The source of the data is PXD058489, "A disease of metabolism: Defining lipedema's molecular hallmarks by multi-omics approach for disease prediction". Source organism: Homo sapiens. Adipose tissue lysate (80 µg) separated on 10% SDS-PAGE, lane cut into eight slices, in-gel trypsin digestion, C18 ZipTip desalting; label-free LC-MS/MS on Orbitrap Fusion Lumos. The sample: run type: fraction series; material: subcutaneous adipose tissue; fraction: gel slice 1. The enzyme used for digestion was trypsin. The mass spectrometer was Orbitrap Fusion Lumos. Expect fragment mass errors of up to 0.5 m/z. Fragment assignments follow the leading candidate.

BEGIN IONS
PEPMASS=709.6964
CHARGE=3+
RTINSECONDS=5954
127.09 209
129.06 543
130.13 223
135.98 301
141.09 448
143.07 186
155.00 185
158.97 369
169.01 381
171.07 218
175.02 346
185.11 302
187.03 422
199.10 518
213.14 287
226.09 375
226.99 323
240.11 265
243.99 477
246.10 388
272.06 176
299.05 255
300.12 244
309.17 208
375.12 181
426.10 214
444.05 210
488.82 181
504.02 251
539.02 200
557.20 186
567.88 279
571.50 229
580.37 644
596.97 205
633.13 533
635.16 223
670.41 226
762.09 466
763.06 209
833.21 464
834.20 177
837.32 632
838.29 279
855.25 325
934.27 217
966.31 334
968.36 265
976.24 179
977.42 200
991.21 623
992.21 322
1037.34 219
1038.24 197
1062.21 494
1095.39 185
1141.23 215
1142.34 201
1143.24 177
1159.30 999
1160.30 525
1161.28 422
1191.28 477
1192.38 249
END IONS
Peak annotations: 158.97 (imm(W)), 175.02 (y1), 246.10 (y2), 375.12 (y3), 426.10 (b3-18), 444.05 (b3), 504.02 (y4), 539.02 (b4-18), 557.20 (b4), 580.37 (y11^2), 633.13 (y5), 762.09 (y6), 763.06 (y6 13C), 833.21 (y7), 834.20 (y7 13C), 855.25 (b7), 934.27 (y8), 968.36 (b8), 991.21 (y9), 992.21 (y9 13C), 1062.21 (y10), 1159.30 (y11), 1160.30 (y11 13C)
Call: EKWLLQGIPAGTAEEEEAR - 99%
Modified residues: none; Molecular formula: C93H147N25O32; Calculated mass: 2126.0644 Da; Cleavages seen: 14 of 18; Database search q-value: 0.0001; Organism: Homo sapiens